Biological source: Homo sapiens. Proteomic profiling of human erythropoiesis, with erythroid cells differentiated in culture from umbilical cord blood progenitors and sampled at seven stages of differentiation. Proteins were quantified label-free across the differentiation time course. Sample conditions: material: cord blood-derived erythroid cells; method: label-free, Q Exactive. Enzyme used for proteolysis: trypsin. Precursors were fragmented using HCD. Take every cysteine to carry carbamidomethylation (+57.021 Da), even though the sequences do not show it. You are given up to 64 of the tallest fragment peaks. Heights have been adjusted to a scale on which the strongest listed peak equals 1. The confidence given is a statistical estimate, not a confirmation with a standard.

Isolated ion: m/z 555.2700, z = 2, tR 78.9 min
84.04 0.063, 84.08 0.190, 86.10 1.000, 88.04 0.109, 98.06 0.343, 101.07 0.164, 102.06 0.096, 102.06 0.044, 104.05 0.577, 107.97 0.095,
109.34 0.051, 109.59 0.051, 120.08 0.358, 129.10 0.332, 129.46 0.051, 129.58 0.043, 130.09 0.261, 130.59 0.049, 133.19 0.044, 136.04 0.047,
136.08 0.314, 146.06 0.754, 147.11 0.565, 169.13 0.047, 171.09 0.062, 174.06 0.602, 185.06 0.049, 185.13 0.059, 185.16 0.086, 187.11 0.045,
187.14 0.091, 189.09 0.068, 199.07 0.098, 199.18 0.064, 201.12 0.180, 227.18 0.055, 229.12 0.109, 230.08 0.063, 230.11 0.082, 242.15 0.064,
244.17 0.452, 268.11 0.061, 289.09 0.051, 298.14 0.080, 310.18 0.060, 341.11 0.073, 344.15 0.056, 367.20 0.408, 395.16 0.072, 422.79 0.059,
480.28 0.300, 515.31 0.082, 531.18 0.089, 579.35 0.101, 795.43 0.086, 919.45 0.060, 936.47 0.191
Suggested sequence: [+42.0106]-MDNQVLGYK
Match probability: 99%
Other contenders: nothing close
Formula: C48H76N12O16S; Theoretical neutral mass: 1108.5223 Da; Explained intensity: 64%; Bonds covered: 7 of 8; Observed mass: 1108.525 Da
Peak labels:
84.04 0.063 "imm(Q-NH3)", 84.08 0.190 "imm(K-NH3)", 86.10 1.000 "imm(L/I)", 88.04 0.109 "imm(D)", 98.06 0.343 "?", 101.07 0.164 "imm(Q)", 102.06 0.096 "?", 102.06 0.044 "?", 104.05 0.577 "imm(M)", 107.97 0.095 "?",
109.34 0.051 "?", 109.59 0.051 "?", 120.08 0.358 "?", 129.10 0.332 "y1-H2O", 129.46 0.051 "?", 129.58 0.043 "?", 130.09 0.261 "y1-NH3", 130.59 0.049 "?", 133.19 0.044 "?", 136.04 0.047 "?",
136.08 0.314 "imm(Y)", 146.06 0.754 "a1", 147.11 0.565 "y1", 169.13 0.047 "?", 171.09 0.062 "?", 174.06 0.602 "b1", 185.06 0.049 "?", 185.13 0.059 "?", 185.16 0.086 "?", 187.11 0.045 "?",
187.14 0.091 "?", 189.09 0.068 "?", 199.07 0.098 "?", 199.18 0.064 "?", 201.12 0.180 "?", 227.18 0.055 "?", 229.12 0.109 "?", 230.08 0.063 "int DN", 230.11 0.082 "?", 242.15 0.064 "?",
244.17 0.452 "?", 268.11 0.061 "?", 289.09 0.051 "b2", 298.14 0.080 "?", 310.18 0.060 "y2", 341.11 0.073 "?", 344.15 0.056 "?", 367.20 0.408 "y3", 395.16 0.072 "?", 422.79 0.059 "?",
480.28 0.300 "y4", 515.31 0.082 "?", 531.18 0.089 "b4", 579.35 0.101 "y5", 795.43 0.086 "?", 919.45 0.060 "y8-NH3", 936.47 0.191 "y8"